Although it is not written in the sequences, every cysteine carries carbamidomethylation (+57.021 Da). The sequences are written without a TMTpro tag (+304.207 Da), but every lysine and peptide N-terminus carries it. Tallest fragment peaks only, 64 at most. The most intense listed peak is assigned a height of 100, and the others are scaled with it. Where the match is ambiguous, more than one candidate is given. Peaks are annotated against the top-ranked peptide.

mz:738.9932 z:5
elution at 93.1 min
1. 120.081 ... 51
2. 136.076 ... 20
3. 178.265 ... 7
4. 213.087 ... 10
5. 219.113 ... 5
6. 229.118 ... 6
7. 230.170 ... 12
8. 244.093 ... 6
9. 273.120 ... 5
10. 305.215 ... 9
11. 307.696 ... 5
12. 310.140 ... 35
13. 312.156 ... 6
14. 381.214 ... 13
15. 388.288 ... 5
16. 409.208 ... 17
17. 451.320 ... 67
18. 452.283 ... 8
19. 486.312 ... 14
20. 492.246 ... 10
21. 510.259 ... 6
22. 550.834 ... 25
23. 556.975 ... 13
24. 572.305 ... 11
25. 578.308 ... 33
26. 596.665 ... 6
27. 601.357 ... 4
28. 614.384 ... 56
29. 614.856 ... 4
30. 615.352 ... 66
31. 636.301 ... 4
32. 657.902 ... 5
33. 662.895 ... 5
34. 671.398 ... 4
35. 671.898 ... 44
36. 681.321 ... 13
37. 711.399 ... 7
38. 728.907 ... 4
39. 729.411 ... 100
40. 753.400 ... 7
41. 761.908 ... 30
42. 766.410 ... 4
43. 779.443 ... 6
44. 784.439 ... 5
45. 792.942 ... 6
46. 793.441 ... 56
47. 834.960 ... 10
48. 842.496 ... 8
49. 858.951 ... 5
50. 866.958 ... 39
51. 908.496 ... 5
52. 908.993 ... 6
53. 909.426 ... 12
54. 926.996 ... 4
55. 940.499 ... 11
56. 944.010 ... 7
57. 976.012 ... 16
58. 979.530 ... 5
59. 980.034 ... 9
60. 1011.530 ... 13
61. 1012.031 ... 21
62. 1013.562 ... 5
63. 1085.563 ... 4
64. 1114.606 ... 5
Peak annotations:
- 729.41: y3+
- 451.32: y1+
- 615.35: b5++
- 793.44: b8++
- 614.38: y2+
- 120.08: imm(F)
- 671.90: b6++
- 866.96: b9++
- 310.14: int PPD
- 761.91: y11++
- 550.83: b4++
- 1012.03: b12++ isotope
- 136.08: imm(Y)
- 409.21: int PPDV
- 976.01: b11++
- 486.31: b3++
- 1011.53: b12++
- 940.50: b10++
- 213.09: int PD
- 305.22: tag ion
- 842.50: y4+
- 452.28: b1+
- 711.40: y3-H2O+
- 753.40: y11-NH3++
- 244.09: int DQ
- 510.26: int PPDVT
- 312.16: int PDV
- 229.12: int ID
- 1013.56: y6+
- 219.11: int FA
- 1114.61: y7+
- 273.12: int TGN
- 307.70: y2++
- 784.44: b8-H2O++
- 662.90: b6-H2O++
Interpretation: FSKEEIDQM[+15.9949]FAAFPPDVTGNLDYK (99%)
Modifications: oxidation on M9
Chemical formula: C150[13C]21H259N31[15N]6O50S
Share of listed intensity explained: 77%
Bond coverage: 17 of 23
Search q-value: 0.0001
Source protein: Myosin regulatory light chain 2, ventricular/cardiac muscle isoform (Myl2, P51667)
Location: 130-153
Species: Mus musculus
Residues the ladder does not order: S2-K3, D7-Q8, P14-V17, G19-N20

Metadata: Source species: Mus musculus. The sample: material: heart. The digesting enzyme was trypsin. Tandem mass spectra were obtained on Orbitrap Fusion Lumos by means of HCD fragmentation.